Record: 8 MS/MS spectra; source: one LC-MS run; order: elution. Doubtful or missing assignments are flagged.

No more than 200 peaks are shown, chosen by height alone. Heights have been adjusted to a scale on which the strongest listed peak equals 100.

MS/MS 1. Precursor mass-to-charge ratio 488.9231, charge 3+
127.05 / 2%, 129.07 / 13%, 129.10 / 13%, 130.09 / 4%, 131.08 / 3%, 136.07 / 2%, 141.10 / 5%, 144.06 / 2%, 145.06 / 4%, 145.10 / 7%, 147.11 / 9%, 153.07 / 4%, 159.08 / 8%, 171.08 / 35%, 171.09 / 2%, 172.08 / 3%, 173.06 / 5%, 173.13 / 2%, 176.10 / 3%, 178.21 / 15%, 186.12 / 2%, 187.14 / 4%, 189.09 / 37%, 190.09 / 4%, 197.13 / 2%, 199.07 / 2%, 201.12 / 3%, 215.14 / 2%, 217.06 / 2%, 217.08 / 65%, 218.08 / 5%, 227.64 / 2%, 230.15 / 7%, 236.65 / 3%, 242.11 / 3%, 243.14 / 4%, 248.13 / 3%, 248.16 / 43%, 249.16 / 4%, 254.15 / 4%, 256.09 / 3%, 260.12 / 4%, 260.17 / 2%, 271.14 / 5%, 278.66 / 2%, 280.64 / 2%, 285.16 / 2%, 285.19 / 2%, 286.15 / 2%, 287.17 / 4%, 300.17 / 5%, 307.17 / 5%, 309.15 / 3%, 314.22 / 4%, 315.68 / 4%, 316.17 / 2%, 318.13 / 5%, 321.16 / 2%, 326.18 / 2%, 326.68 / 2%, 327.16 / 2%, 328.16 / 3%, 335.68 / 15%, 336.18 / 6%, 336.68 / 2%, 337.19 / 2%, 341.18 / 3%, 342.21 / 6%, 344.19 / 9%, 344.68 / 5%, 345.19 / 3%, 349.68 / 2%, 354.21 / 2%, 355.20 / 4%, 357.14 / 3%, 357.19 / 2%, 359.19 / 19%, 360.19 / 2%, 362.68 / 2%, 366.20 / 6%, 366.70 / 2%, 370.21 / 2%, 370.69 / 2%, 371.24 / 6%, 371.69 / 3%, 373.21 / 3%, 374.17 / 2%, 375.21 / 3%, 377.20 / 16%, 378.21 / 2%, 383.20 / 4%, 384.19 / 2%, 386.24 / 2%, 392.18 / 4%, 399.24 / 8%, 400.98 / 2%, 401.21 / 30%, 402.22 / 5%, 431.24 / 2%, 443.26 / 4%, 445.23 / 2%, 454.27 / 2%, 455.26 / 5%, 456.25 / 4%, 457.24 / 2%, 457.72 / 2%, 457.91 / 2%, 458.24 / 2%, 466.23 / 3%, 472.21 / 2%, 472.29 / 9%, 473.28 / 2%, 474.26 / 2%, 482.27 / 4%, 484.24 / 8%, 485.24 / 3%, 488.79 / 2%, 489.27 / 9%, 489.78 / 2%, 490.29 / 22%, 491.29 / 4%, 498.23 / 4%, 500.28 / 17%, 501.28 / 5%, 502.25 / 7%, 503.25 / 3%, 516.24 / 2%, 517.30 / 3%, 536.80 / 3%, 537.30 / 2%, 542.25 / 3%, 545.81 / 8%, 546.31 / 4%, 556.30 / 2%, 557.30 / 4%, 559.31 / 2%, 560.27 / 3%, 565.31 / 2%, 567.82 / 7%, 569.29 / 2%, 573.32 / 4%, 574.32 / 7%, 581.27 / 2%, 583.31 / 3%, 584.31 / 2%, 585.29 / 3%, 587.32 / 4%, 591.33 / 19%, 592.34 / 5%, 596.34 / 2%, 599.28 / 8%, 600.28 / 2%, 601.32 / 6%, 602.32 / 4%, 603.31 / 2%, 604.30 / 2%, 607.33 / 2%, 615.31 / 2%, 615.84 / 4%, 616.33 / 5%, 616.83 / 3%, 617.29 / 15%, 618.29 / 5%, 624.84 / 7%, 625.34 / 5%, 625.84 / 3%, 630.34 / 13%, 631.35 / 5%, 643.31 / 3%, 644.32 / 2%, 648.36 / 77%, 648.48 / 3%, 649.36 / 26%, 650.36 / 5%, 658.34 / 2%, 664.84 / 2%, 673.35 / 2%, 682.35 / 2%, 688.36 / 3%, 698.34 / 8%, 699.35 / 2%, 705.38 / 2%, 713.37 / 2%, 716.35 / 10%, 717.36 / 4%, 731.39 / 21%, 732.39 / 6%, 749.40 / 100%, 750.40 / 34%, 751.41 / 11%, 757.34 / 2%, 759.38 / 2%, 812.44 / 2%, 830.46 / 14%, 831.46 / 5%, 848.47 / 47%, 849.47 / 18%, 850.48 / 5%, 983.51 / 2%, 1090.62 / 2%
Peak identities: 147.11 y(1) +K | 248.16 y(2) +T | 377.20 y(3) +E | 591.33 y(5) +TL | 648.36 y(6) +G | 749.40 y(7) +T | 375.21 y(7)^2 | 848.47 y(8) +V | 545.81 y(9)^2 +K(+114.04) | 574.32 y(10)^2 +G | 624.84 y(11)^2 +T | 217.08 b(2) +TD | 318.13 b(3) +T | 617.29 b(5) +GK(+114.04) | 309.15 b(5)^2 | 716.35 b(6) +V | 129.10 y(1)-H2O | 130.09 y(1)-NH3 | 230.15 y(2)-H2O | 359.19 y(3)-H2O | 573.32 y(5)-H2O | 287.17 y(5)-H2O^2 | 630.34 y(6)-H2O | 315.68 y(6)-H2O^2 | 731.39 y(7)-H2O | 366.20 y(7)-H2O^2 | 830.46 y(8)-H2O | 536.80 y(9)-H2O^2 | 537.30 y(9)-NH3^2 | 565.31 y(10)-H2O^2 | 615.84 y(11)-H2O^2 | 616.33 y(11)-NH3^2 | 673.35 y(12)-H2O^2 | 199.07 b(2)-H2O | 357.14 b(4)-H2O | 599.28 b(5)-H2O | 698.34 b(6)-H2O | 349.68 b(6)-H2O^2 | 189.09 a(2) | 688.36 a(6) | 131.08 int. TG-CO | 159.08 int. TG | 173.13 int. VT-CO | 187.14 int. TL-CO | 197.13 int. TL-H2O | 201.12 int. VT | 215.14 int. TL | 242.11 int. TGT-H2O | 243.14 int. LE | 260.12 int. TGT | 300.17 int. GK(+114.04) | 314.22 int. K(+114.04)V-CO | 342.21 int. K(+114.04)V | 373.21 int. TGTL | 399.24 int. GK(+114.04)V | 401.21 int. TGK(+114.04) | 443.26 int. K(+114.04)VT | 500.28 int. TGK(+114.04)V | 516.24 int. DTGK(+114.04) | 190.09 a(2) isotope | 218.08 b(2) isotope | 249.16 y(2) isotope | 360.19 y(3)-H2O isotope | 366.70 y(7)-H2O^2 isotope | 378.21 y(3) isotope | 402.22 int. TGK(+114.04) isotope | 501.28 int. TGK(+114.04)V isotope | 546.31 y(9)^2 isotope | 592.34 y(5) isotope | 600.28 b(5)-H2O isotope | 616.83 y(11)-NH3^2 isotope | 618.29 b(5) isotope | 631.35 y(6)-H2O isotope | 649.36 y(6) isotope | 650.36 y(6) 2nd isotope | 699.35 b(6)-H2O isotope | 717.36 b(6) isotope | 732.39 y(7)-H2O isotope | 750.40 y(7) isotope | 751.41 y(7) 2nd isotope | 831.46 y(8)-H2O isotope | 849.47 y(8) isotope | 850.48 y(8) 2nd isotope
Possible peptides:
1. TDTGK(+114.04)VTGTLETK (99%)

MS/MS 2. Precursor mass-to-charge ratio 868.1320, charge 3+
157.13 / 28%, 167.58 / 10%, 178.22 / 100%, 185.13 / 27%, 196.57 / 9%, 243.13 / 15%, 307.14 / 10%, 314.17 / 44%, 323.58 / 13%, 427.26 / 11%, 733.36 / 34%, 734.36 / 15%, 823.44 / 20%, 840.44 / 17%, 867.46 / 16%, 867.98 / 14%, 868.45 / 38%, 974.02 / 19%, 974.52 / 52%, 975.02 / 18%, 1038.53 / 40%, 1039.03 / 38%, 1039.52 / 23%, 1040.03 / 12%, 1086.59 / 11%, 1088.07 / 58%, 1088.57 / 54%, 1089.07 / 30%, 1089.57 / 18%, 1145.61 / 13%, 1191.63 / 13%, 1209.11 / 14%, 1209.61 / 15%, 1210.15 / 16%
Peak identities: 307.14 y(2) +C(+57.02)K | 733.36 y(6) | 974.52 y(8) +LK | 823.44 y(13)^2 | 974.02 y(16)^2 +SDV | 1038.53 y(17)^2 +E | 1088.07 y(18)^2 +V | 1209.11 y(20)^2 +EI | 185.13 b(2) +AI | 314.17 b(3) +E | 427.26 b(4) +I | 157.13 a(2) | 243.13 int. IE | 734.36 y(6) isotope | 1039.03 y(17)^2 isotope | 1039.52 y(17)^2 2nd isotope | 1040.03 y(17)^2 3rd isotope | 1088.57 y(18)^2 isotope | 1089.07 y(18)^2 2nd isotope | 1089.57 y(18)^2 3rd isotope | 1209.61 y(20)^2 isotope
Possible peptides:
1. AIEIVESDVK(+114.04)SQTILKPLSEC(+57.02)K selected as M+1 (85%)
2. other (15%)

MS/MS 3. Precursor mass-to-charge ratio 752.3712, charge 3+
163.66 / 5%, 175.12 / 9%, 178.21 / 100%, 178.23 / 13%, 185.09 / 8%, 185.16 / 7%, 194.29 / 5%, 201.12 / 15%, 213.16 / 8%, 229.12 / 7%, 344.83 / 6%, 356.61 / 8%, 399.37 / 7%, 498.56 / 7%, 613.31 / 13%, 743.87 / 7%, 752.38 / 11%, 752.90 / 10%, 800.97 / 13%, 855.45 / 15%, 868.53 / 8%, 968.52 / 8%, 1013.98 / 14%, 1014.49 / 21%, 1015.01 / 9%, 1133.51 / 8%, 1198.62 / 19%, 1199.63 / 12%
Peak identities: 175.12 y(1) +R | 613.31 y(4) +FYQ | 855.45 y(5) +K(+114.04) | 968.52 y(6) +L | 1198.62 y(8) +TE | 1013.98 y(16)^2 | 229.12 b(2) +VE | 201.12 a(2) | 1014.49 y(16)^2 isotope | 1199.63 y(8) isotope
Possible peptides:
1. VEPSDN(+0.98)GPLFTELK(+114.04)FYQR (90%)

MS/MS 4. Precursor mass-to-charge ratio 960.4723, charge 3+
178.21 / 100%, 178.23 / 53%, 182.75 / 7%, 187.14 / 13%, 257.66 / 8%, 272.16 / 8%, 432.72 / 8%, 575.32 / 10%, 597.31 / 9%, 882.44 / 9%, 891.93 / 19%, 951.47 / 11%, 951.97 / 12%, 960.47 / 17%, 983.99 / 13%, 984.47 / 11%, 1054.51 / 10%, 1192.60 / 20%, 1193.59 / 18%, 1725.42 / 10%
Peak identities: 575.32 y(5) | 1192.60 y(9) | 983.99 y(16)^2 | 272.16 b(3) +TLG | 951.97 y(16)-CH4SO^2 | 187.14 a(2)
Possible peptides:
1. TLGTPDEVVWPGVTSM(+15.99)PDYK(+114.04)PSFPK selected as M+1 (45%)
2. TLGTPDEVVWPGVTSM(+15.99)PDYKPSFPK(+114.04) selected as M+1 (5%)
3. TLGTPDEVVWP(+15.99)GVTSMPDYK(+114.04)PSFPK selected as M+1 (5%)
4. other (45%)

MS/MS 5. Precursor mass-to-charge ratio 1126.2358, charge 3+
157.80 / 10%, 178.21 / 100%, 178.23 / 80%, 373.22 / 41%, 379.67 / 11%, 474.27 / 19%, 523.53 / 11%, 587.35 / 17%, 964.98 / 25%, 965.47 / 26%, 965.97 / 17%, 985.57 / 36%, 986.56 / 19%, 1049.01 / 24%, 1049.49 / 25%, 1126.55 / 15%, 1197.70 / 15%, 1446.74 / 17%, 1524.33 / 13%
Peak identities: 373.22 y(3) +PTR | 474.27 y(4) +T | 587.35 y(5) +L | 985.57 y(9) | 964.98 y(18)^2 | 1049.01 y(20)^2 +PA
Possible peptides:
1. IVAK(+114.04)SSLQYSSPAPDGC(+57.02)GDQTLGDLLLTPTR selected as M+2 (60%)
2. other (40%)

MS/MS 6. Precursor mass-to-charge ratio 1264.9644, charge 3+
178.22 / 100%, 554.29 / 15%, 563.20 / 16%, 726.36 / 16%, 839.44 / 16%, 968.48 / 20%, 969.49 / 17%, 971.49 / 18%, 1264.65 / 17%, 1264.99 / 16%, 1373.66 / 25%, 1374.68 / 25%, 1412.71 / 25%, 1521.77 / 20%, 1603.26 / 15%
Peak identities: 971.49 y(8) | 1373.66 y(11) +WSE | 726.36 b(6) | 839.44 b(7) +L | 968.48 b(8) +E | 1521.77 b(13) | 969.49 b(8) isotope
Possible peptides:
1. EAHQLFLEPEVLDPESVELK(+114.04)WSEPNEEELIK selected as M+2 (60%)
2. other (40%)

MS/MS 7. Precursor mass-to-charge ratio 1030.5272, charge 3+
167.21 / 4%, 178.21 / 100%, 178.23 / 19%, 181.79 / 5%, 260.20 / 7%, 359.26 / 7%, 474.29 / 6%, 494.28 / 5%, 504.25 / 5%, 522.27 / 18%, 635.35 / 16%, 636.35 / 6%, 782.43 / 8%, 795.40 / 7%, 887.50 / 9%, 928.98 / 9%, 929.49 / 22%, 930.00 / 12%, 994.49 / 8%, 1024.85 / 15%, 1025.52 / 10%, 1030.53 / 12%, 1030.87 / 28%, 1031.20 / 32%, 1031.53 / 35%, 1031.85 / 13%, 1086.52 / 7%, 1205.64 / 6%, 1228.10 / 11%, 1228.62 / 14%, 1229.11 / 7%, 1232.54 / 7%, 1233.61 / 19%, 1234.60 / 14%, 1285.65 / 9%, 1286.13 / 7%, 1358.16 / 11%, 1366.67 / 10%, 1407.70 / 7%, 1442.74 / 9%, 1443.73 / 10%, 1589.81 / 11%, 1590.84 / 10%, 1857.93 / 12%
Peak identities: 260.20 y(2) +IK | 359.26 y(3) +V | 474.29 y(4) +D | 887.50 y(7) +HYL | 1442.74 y(12) | 1589.81 y(13) +F | 795.40 y(13)^2 | 928.98 y(16)^2 +PGI | 1228.10 y(20)^2 | 522.27 b(5) | 635.35 b(6) +I | 782.43 b(7) +F | 1086.52 b(9) +W(+3.99)N | 1233.61 b(10) +F | 504.25 b(5)-H2O | 1024.85 p-NH3^3 | 636.35 b(6) isotope | 1234.60 b(10) isotope | 1443.73 y(12) isotope
Possible peptides:
1. EAALHIFW(+3.99)NFPGIFGNQQQHYLDVIK (40%)
2. other (60%)

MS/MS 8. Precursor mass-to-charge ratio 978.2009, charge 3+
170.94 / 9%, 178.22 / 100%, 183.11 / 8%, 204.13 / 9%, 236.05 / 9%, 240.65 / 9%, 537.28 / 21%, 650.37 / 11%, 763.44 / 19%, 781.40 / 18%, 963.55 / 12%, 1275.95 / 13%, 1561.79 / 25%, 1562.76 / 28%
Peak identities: 537.28 y(4) | 650.37 y(5) +L | 763.44 y(6) +L | 963.55 y(8) +SL | 1561.79 y(13) | 781.40 y(13)^2
Possible peptides:
1. ELFK(+114.04)LVVGGLLSPEEDQSLLLSQFR selected as M+1 (60%)
2. other (40%)

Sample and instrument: The analysed material came from Homo sapiens. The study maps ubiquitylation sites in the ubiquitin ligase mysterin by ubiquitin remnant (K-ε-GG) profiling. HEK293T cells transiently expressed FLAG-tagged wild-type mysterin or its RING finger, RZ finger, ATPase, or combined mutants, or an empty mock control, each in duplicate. The sample: strain: HEK293T; material: cells; genotype: mysterin RING finger mutant (H4014N) overexpression; extract: K-ε-GG ubiquitin remnant peptide enrichment. The proteins were cleaved with trypsin. Setup: Orbitrap Fusion Lumos, HCD.